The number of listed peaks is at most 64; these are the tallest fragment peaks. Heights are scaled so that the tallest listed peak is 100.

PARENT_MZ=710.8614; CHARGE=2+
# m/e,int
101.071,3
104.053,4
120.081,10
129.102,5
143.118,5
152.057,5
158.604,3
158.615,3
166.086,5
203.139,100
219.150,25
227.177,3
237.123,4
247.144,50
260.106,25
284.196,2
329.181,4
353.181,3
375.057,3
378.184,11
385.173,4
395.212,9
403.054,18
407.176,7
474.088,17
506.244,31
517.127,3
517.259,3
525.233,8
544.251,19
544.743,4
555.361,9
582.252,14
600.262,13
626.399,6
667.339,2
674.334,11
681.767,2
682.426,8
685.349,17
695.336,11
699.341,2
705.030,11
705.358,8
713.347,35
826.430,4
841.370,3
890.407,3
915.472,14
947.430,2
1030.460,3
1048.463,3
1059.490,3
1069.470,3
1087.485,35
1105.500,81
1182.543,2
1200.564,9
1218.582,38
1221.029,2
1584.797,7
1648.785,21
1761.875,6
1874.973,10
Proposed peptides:
1) VFMQPASEGTGIIA, 99%
Molecular formula: C63H101N15O20S
Calculated mass: 1419.7068 Da
Precursor mass error: +1.0 ppm
Explained intensity: 60%
Bonds covered: 8 of 13
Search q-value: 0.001
Protein: Small ribosomal subunit protein uS5 (rpsE, P0A7W3)
Residues: 94-107
Residues whose order the peaks leave open: V1-F2, P5-A6, S7-E8, T10-G11, I13-A14
Ion assignments: y2 at 203.139, b11 at 1105.500, b2 at 247.144, b12 at 1218.582, b11-H2O at 1087.485, b4 at 506.244, a2 at 219.150, internal MQ at 260.106, y10 at 915.472, b3 at 378.184, b6 at 674.334, Imm-F at 120.081, b12-H2O at 1200.564, internal FMQ at 407.176, internal PASE at 385.173, internal GTGI at 329.181, Imm-M at 104.053, internal II at 227.177, b8 at 890.407, Imm-Q at 101.071, b10-H2O at 1030.460, b9 at 947.430, internal GII at 284.196

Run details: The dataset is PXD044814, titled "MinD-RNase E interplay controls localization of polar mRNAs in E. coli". Sampled organism(s): Escherichia coli. Recorded for this sample: strain: chi1488 (minicell-producing); material: minicells (cell poles); extract: anti-GFP pull-down of MS2-GFP-bound RNA, on-bead tryptic digest. Enzymatic digestion was performed using trypsin. These spectra were measured on Q Exactive Plus. These are deconvoluted peaks, so an ion of higher charge, the precursor included, can appear at its 1+ m/z.